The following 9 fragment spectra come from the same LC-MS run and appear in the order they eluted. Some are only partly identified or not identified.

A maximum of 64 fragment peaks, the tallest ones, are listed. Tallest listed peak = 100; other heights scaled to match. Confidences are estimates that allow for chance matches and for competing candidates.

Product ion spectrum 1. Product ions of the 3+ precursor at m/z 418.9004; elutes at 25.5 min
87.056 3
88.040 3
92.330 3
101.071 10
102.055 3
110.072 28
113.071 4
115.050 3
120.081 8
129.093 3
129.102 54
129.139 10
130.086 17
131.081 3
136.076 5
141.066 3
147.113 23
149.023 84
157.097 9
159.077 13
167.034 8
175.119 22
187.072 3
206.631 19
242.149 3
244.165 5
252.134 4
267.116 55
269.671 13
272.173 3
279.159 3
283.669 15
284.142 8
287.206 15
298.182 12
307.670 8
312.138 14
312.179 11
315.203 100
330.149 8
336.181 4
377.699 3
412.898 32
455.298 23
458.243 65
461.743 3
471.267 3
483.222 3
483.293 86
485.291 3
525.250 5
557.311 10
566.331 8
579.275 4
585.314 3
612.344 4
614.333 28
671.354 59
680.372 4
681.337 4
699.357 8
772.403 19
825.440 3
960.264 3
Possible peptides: no reliable match

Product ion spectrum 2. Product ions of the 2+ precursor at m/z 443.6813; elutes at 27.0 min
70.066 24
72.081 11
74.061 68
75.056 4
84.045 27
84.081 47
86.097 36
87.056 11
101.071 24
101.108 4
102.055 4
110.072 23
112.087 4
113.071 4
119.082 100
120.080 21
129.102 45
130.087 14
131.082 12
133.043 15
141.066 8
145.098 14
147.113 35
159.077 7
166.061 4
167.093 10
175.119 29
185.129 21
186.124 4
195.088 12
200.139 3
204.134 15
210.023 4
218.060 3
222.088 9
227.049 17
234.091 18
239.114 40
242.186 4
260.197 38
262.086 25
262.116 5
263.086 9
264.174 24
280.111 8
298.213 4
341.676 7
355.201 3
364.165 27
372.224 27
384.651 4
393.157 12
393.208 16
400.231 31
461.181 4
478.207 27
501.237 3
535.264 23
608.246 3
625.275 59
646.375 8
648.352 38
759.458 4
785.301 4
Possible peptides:
1. TC[Carbamidomethyl]FNC[Carbamidomethyl]GK - 99%
Calculated monoisotopic mass: 885.3473 Da
Marked peaks:
70.066 24 ?
72.081 11 ?
74.061 68 a1
75.056 4 ?
84.045 27 ?
84.081 47 immonium K-NH3
86.097 36 ?
87.056 11 immonium N
101.071 24 ?
101.108 4 immonium K
102.055 4 ?
110.072 23 ?
112.087 4 ?
113.071 4 ?
119.082 100 ?
120.080 21 immonium F
129.102 45 y1-H2O
130.087 14 y1-NH3
131.082 12 ?
133.043 15 immonium C(cam)
141.066 8 ?
145.098 14 ?
147.113 35 y1
159.077 7 ?
166.061 4 ?
167.093 10 ?
175.119 29 ?
185.129 21 ?
186.124 4 y2-H2O
195.088 12 ?
200.139 3 ?
204.134 15 y2
210.023 4 ?
218.060 3 ?
222.088 9 ?
227.049 17 ?
234.091 18 a2
239.114 40 ?
242.186 4 ?
260.197 38 ?
262.086 25 b2
262.116 5 ?
263.086 9 ?
264.174 24 ?
280.111 8 ?
298.213 4 ?
341.676 7 ?
355.201 3 ?
364.165 27 y3
372.224 27 ?
384.651 4 ?
393.157 12 y6(2+)
393.208 16 ?
400.231 31 ?
461.181 4 y4-NH3
478.207 27 y4
501.237 3 ?
535.264 23 ?
608.246 3 y5-NH3
625.275 59 y5
646.375 8 ?
648.352 38 ?
759.458 4 ?
785.301 4 y6

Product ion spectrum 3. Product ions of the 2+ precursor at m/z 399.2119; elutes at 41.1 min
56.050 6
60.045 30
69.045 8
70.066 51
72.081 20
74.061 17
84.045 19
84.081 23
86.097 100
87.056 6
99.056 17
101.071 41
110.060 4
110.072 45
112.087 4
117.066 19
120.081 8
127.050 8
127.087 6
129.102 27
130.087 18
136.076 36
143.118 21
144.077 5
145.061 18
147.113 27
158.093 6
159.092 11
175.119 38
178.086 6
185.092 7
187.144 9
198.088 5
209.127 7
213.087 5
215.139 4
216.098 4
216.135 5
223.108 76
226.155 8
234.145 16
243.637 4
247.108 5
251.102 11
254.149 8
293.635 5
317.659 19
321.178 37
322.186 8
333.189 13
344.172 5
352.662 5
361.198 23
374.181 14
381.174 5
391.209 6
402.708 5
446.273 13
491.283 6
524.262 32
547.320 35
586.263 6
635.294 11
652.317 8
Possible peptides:
1. SYTLTGR - 45%
Marked peaks:
56.050 6 ?
60.045 30 a1
69.045 8 ?
70.066 51 ?
72.081 20 ?
74.061 17 immonium T
84.045 19 ?
84.081 23 ?
86.097 100 immonium L/I
87.056 6 ?
99.056 17 ?
101.071 41 ?
110.060 4 ?
110.072 45 ?
112.087 4 immonium R-NH3
117.066 19 ?
120.081 8 ?
127.050 8 ?
127.087 6 ?
129.102 27 ?
130.087 18 ?
136.076 36 immonium Y
143.118 21 ?
144.077 5 ?
145.061 18 ?
147.113 27 ?
158.093 6 y1-NH3
159.092 11 ?
175.119 38 y1
178.086 6 ?
185.092 7 ?
187.144 9 ?
198.088 5 ?
209.127 7 ?
213.087 5 ?
215.139 4 ?
216.098 4 ?
216.135 5 ?
223.108 76 a2
226.155 8 ?
234.145 16 ?
243.637 4 ?
247.108 5 ?
251.102 11 b2
254.149 8 ?
293.635 5 ?
317.659 19 ?
321.178 37 ?
322.186 8 ?
333.189 13 y3
344.172 5 ?
352.662 5 ?
361.198 23 ?
374.181 14 ?
381.174 5 ?
391.209 6 ?
402.708 5 ?
446.273 13 y4
491.283 6 ?
524.262 32 ?
547.320 35 y5
586.263 6 ?
635.294 11 ?
652.317 8 ?

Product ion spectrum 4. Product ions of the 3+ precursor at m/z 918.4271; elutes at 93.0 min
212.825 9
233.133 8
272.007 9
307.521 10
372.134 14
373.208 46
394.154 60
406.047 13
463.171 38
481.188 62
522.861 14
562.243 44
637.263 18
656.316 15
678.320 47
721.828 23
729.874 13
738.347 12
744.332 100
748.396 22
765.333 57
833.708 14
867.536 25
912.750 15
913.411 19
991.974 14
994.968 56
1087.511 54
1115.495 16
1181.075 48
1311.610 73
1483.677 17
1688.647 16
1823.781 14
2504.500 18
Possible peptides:
1. C[Pyro-carbamidomethyl]LHSVGQPLTGHGDPVGQWPC[Carbamidomethyl]NPEK - 40%
Marked peaks:
212.825 9 ?
233.133 8 ?
272.007 9 ?
307.521 10 ?
372.134 14 int. PC[Carbamidomethyl]N
373.208 46 y3
394.154 60 b3
406.047 13 ?
463.171 38 b4-H2O
481.188 62 b4
522.861 14 ?
562.243 44 b5-H2O
637.263 18 ?
656.316 15 y11(2+)
678.320 47 ?
721.828 23 b14(2+)
729.874 13 ?
738.347 12 ?
744.332 100 y6
748.396 22 ?
765.333 57 b7
833.708 14 ?
867.536 25 ?
912.750 15 prec-NH3(3+)
913.411 19 ?
991.974 14 ?
994.968 56 y18(2+)
1087.511 54 y20(2+)
1115.495 16 y9
1181.075 48 ?
1311.610 73 y11
1483.677 17 y13
1688.647 16 ?
1823.781 14 ?
2504.500 18 ?

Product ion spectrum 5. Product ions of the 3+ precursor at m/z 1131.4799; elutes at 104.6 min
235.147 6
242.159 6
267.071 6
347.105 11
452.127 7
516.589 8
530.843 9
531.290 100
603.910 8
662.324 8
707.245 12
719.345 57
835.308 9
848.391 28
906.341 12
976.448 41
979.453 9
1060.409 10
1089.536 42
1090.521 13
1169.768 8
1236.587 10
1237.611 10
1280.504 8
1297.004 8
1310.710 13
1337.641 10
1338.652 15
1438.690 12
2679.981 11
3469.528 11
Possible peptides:
1. SC[Carbamidomethyl]GEC[Carbamidomethyl]IQAGPNC[Carbamidomethyl]GWC[Carbamidomethyl]TNTTFLQEGMPTSAR at M+2 - 85%
Calculated monoisotopic mass: 3389.3992 Da
Marked peaks:
235.147 6 ?
242.159 6 ?
267.071 6 ?
347.105 11 ?
452.127 7 ?
516.589 8 ?
530.843 9 ?
531.290 100 y5
603.910 8 ?
662.324 8 y6
707.245 12 b6
719.345 57 y7
835.308 9 b7
848.391 28 y8
906.341 12 b8
976.448 41 y9
979.453 9 ?
1060.409 10 b10
1089.536 42 y10
1090.521 13 ?
1169.768 8 ?
1236.587 10 y11
1237.611 10 ?
1280.504 8 ?
1297.004 8 ?
1310.710 13 ?
1337.641 10 y12
1338.652 15 y12 isotope
1438.690 12 y13
2679.981 11 ?
3469.528 11 ?

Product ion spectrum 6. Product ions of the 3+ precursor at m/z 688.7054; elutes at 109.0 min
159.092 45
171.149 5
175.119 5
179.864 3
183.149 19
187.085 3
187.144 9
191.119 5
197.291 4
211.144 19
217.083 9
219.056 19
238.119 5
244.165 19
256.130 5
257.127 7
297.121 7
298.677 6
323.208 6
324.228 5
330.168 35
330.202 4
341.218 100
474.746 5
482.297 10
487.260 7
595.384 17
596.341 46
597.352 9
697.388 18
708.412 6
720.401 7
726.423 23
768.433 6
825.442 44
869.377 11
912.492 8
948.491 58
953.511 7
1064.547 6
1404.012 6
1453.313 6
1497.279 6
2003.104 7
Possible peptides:
1. PLLTGLMWAQQGATPGTPPK - 99%
Calculated monoisotopic mass: 2063.0874 Da
Marked peaks:
159.092 45 immonium W
171.149 5 ?
175.119 5 ?
179.864 3 ?
183.149 19 a2
187.085 3 ?
187.144 9 ?
191.119 5 ?
197.291 4 ?
211.144 19 b2
217.083 9 ?
219.056 19 ?
238.119 5 int. TPG-H2O
244.165 19 y2
256.130 5 int. TPG
257.127 7 int. QQ
297.121 7 ?
298.677 6 y6(2+)
323.208 6 y3-H2O
324.228 5 b3
330.168 35 ?
330.202 4 ?
341.218 100 y3
474.746 5 ?
482.297 10 b5
487.260 7 ?
595.384 17 b6
596.341 46 y6
597.352 9 ?
697.388 18 y7
708.412 6 b7-H2O
720.401 7 ?
726.423 23 b7
768.433 6 y8
825.442 44 y9
869.377 11 ?
912.492 8 b8
948.491 58 ?
953.511 7 y10
1064.547 6 y11-NH3
1404.012 6 ?
1453.313 6 ?
1497.279 6 ?
2003.104 7 ?

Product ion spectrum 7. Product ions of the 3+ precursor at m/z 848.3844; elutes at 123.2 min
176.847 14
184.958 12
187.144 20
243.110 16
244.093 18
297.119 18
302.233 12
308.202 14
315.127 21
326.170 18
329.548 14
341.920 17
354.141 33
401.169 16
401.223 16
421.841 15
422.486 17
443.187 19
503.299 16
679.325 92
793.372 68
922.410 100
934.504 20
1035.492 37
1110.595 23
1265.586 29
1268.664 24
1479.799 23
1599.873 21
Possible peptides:
1. ENQASMC[Carbamidomethyl]Q[Deamidated]LTLETLENPEFMR at M+1 - 55%
2. ENQASMC[Carbamidomethyl]QLTLETLENPEFMR at M+2 - 35%
Marked peaks for the leading candidate:
176.847 14 ?
184.958 12 ?
187.144 20 ?
243.110 16 int. NQ
244.093 18 b2
297.119 18 ?
302.233 12 ?
308.202 14 ?
315.127 21 ?
326.170 18 ?
329.548 14 ?
341.920 17 ?
354.141 33 b3-H2O
401.169 16 ?
401.223 16 ?
421.841 15 ?
422.486 17 ?
443.187 19 b4
503.299 16 ?
679.325 92 y5
793.372 68 y6
922.410 100 y7
934.504 20 ?
1035.492 37 y8
1110.595 23 ?
1265.586 29 y10
1268.664 24 ?
1479.799 23 ?
1599.873 21 ?

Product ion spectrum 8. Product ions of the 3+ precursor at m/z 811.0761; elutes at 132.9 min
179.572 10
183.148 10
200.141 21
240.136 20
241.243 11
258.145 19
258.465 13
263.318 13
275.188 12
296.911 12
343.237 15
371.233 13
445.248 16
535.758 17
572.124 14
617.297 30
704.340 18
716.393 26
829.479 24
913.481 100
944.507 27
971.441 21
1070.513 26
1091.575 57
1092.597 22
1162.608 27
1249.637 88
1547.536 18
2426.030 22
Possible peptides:
1. SPEEGAWTLVYAAAAPELEGVGGR at M+1 - 60%
Marked peaks:
179.572 10 ?
183.148 10 ?
200.141 21 ?
240.136 20 int. AAP
241.243 11 ?
258.145 19 ?
258.465 13 ?
263.318 13 ?
275.188 12 ?
296.911 12 ?
343.237 15 ?
371.233 13 ?
445.248 16 y5
535.758 17 ?
572.124 14 ?
617.297 30 ?
704.340 18 ?
716.393 26 ?
829.479 24 ?
913.481 100 y9
944.507 27 ?
971.441 21 b9
1070.513 26 b10
1091.575 57 ?
1092.597 22 ?
1162.608 27 ?
1249.637 88 ?
1547.536 18 ?
2426.030 22 ?

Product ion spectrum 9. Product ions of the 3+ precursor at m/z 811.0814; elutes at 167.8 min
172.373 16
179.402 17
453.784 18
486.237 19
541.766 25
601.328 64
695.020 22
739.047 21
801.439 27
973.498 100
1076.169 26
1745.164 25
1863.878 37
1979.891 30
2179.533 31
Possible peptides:
1. GALDSFSAFVSYLVGDTVPTVER at M+1 - 60%
Marked peaks:
172.373 16 ?
179.402 17 ?
453.784 18 ?
486.237 19 ?
541.766 25 ?
601.328 64 y5
695.020 22 ?
739.047 21 ?
801.439 27 y7
973.498 100 y9
1076.169 26 ?
1745.164 25 ?
1863.878 37 ?
1979.891 30 ?
2179.533 31 ?

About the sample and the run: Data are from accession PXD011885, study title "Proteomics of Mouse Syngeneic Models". Sample origin: Mus musculus. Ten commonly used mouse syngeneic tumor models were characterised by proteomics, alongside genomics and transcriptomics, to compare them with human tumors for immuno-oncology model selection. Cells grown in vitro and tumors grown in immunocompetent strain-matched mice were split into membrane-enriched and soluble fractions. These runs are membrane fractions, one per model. Sample details: strain: 4T1; tumor type: breast cancer; extract: membrane-enriched fraction. Digestion: trypsin. Which instrument and fragmentation? Q Exactive and HCD.